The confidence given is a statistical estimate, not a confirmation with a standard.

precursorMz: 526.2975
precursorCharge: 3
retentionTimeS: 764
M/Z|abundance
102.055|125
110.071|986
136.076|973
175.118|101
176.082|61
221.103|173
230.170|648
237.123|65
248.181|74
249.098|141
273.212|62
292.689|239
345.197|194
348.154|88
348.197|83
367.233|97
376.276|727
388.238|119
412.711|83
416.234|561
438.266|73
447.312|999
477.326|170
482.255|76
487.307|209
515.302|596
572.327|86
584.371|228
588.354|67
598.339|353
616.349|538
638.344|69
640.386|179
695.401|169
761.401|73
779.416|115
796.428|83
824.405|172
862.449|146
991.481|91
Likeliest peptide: (tmt)-HAAEGEIYTK(tmt), 99%
Mods: a TMT 6/10/11-plex tag on the N-terminus and a TMT 6/10/11-plex tag on K10
Molecular formula: C65[13C]8H115N15[15N]2O21
Precursor error: +2.8 ppm
Backbone bonds with an ion: 7 of 9
Peak labels:
102.055,immonium E
110.071,immonium H
136.076,immonium Y
230.170,whole tag
367.233,b1
376.276,y1
412.711,b6++
438.266,b2
477.326,y2
638.344,b4
640.386,y3
824.405,b6

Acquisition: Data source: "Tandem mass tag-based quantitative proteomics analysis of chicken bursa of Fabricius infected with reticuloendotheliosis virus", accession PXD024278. The sample originates from Gallus gallus. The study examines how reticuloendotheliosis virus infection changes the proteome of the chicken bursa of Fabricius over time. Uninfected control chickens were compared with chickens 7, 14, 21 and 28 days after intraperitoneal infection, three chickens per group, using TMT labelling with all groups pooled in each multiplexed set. Protein digestion was performed with trypsin. The fragmentation method was HCD, and the measurements were made on Q Exactive Plus.